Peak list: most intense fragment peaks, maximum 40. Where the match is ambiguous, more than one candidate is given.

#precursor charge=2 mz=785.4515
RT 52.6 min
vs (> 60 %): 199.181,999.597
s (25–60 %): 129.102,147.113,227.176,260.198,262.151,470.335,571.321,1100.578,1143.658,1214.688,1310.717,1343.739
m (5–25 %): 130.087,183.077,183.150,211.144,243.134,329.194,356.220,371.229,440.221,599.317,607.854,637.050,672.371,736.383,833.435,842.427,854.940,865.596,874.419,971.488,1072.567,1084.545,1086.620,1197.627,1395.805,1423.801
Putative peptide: LIEAGSPFREPLIK
Estimated probability: 0.99
Chemical formula: C73H120N18O20
Monoisotopic mass: 1568.8926 Da
Mass error: -2.7 ppm
Bond coverage: 9 of 13
Species: Homo sapiens
Fragment annotation: y1-H2O 129.10; y1-NH3 130.09; y1 147.11; PL-CO internal 183.15; a2 199.18; PL internal 211.14; b2 227.18; IE internal 243.13; y2 260.20; b3 356.22; y4 470.34; b11^2+ 599.32; y11^2+ 607.85; y12^2+ 672.37; y8 999.60; y9 1086.62; b10 1100.58; y10 1143.66; b11 1197.63; y11 1214.69; b12 1310.72; y12 1343.74; a13 1395.81; b13 1423.80

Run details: Species: Homo sapiens. The peptide ions were fragmented by HCD.